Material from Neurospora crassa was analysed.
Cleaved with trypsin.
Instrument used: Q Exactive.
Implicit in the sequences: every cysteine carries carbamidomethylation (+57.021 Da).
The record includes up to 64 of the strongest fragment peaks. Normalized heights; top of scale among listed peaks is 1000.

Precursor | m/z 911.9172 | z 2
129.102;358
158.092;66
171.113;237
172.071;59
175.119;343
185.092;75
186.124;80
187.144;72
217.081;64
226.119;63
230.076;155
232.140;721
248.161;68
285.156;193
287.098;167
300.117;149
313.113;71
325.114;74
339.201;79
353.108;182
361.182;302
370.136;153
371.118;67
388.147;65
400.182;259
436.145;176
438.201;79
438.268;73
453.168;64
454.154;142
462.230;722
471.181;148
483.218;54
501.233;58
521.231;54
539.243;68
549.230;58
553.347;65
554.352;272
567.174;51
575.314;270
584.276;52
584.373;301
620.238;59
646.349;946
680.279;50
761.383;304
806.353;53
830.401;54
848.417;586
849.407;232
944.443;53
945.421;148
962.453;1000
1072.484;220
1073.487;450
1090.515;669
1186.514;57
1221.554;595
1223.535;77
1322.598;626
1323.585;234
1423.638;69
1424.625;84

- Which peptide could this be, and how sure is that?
  IGNDTTMQNSDALTEGR - high, 99%

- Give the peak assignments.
  158.092 [y1-NH3]; 171.113 [b2]; 172.071 [int. GN]; 175.119 [y1]; 217.081 [int. DT]; 230.076 [int. ND]; 232.140 [y2]; 285.156 [b3]; 287.098 [int. GND]; 361.182 [y3]; 388.147 [int. GNDT]; 400.182 [b4]; 462.230 [y4]; 483.218 [b5-H2O]; 501.233 [b5]; 575.314 [y5]; 646.349 [y6]; 761.383 [y7]; 830.401 [y8-H2O]; 848.417 [y8]; 944.443 [y9-H2O]; 945.421 [y9-NH3]; 962.453 [y9]; 1073.487 [y10-NH3]; 1090.515 [y10]; 1221.554 [y11]; 1322.598 [y12]; 1423.638 [y13]